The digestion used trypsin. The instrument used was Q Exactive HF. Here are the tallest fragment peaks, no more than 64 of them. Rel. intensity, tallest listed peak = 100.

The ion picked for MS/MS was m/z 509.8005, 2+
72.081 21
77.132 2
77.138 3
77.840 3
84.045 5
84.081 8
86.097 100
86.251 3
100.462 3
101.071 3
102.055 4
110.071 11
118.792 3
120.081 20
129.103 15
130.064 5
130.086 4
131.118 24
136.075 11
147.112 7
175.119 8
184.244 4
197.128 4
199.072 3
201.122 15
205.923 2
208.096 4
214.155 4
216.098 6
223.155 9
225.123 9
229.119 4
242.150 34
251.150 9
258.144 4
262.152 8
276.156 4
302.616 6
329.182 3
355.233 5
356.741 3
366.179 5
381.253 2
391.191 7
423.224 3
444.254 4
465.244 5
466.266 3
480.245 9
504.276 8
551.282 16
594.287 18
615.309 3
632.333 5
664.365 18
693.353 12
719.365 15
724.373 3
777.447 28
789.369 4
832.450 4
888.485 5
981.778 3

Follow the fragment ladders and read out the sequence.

With a charge of 2+, the precursor at m/z 509.8005 amounts to 1017.586 Da as a neutral molecule.

Start at 19.018 (water plus a proton) and follow the y series from the C-terminus:
y1 147.112: +128.094 = K
y2 276.156: +129.044 = E
y3 423.224: +147.068 = F
y4 480.245: +57.021 = G
y5 551.282: +71.037 = A
y6 664.365: +113.083 = L/I
y7 777.447: +113.082 = L/I
MH+ - last y ion: 241.15 = perhaps L/I + Q (order unknown)

b ladder, read from the N-terminal end, beginning with a proton (1.007):
b2 242.150: +241.143 = perhaps L/I + Q (order unknown)
b3 355.233: +113.083 = L/I

Together the steps give <gap 241.143>LLAGFEK, with each open stretch written as its mass. Read L as L or I.

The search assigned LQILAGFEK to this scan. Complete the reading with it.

LQ accounts for the 241.143 gap (calc. 241.143).
Peptide mass: 1017.586 Da (calculated).

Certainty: 99%
What each peak is:
84.045: immonium E-H2O
84.081: immonium K-NH3
86.097: immonium L/I
101.071: immonium Q
102.055: immonium E
120.081: immonium F
129.103: y1-H2O
130.086: y1-NH3
147.112: y1
214.155: a2
225.123: b2-NH3
242.150: b2
258.144: y2-H2O
276.156: y2
355.233: b3
423.224: y3
444.254: y8-H2O^2+
480.245: y4
551.282: y5
664.365: y6
777.447: y7
888.485: y8-NH3